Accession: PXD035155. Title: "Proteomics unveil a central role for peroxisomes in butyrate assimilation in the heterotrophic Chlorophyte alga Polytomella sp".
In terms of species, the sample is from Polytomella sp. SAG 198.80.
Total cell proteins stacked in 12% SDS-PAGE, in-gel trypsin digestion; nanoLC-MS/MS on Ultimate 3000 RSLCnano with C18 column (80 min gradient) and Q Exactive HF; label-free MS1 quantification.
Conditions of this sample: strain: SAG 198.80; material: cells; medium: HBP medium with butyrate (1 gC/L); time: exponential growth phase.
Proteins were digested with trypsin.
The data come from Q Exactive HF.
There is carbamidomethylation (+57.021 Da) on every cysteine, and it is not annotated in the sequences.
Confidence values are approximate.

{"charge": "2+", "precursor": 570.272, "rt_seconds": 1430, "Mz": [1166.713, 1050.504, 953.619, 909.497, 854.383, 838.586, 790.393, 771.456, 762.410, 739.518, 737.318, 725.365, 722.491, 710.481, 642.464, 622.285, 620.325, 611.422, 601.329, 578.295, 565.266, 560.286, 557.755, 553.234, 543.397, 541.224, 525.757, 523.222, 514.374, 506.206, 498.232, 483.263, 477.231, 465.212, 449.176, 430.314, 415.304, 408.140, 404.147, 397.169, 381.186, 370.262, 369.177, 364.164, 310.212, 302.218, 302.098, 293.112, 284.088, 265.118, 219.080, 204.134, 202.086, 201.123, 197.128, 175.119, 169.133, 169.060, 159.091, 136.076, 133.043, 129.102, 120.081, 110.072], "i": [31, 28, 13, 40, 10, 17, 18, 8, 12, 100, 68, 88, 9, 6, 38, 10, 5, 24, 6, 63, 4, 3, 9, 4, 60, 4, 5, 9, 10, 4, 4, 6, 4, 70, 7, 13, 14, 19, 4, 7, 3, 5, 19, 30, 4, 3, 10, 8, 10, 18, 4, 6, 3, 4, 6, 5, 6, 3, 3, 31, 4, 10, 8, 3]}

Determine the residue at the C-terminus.
Lysine, written K.

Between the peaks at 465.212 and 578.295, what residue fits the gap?
For a gap of 113.083, the match is leucine or isoleucine (L/I), with residue mass 113.084.

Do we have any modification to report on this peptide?
No.

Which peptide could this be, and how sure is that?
{"EGDLFITCGK": 0.99}

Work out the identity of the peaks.
725.365 -> y6+, 465.212 -> y4+, 578.295 -> y5+, 364.164 -> y3+, 129.102 -> y1-H2O+, 302.098 -> b3+, 284.088 -> b3-H2O+, 120.081 -> imm F, 397.169 -> b4-H2O+, 204.134 -> y2+, 133.043 -> imm C(cam), 560.286 -> y5-H2O+, 169.060 -> b2-H2O+

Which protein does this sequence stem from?
Eukaryotic translation initiation factor 3 subunit I (PPAR00522_LOCUS12993, A0A7S0V0Y0, Polytomella parva), residues 21 to 30.

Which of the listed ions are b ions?
b3.